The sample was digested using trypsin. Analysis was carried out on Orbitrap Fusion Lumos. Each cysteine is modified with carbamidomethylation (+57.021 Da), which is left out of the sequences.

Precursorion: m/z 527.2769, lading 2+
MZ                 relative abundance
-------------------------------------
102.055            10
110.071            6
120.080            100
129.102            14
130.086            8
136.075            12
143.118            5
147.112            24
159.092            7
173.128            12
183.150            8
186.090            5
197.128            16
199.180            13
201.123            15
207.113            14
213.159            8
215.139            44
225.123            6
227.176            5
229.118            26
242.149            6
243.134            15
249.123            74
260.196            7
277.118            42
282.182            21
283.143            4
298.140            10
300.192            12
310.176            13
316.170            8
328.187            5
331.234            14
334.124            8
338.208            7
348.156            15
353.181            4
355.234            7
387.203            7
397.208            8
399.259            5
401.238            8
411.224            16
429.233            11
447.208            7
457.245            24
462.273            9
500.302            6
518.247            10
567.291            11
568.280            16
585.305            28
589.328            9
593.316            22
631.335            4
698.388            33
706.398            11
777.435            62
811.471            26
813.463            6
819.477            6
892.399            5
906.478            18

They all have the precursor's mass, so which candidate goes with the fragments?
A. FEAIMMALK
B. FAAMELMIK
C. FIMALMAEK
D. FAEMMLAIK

The answer is A.

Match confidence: almost certain
Peak identities: y1+ at 147.112; y2+ at 260.196; y3+ at 331.234; y4+ at 462.273; y5+ at 593.316; y6+ at 706.398; y7+ at 777.435; y8+ at 906.478; b2+ at 277.118; b3+ at 348.156; y1-H2O+ at 129.102; y1-NH3+ at 130.086; a2+ at 249.123; int(AIM) at 316.170; int(MMA) at 334.124; int(AIMM) at 447.208; imm(E) at 102.055; imm(F) at 120.080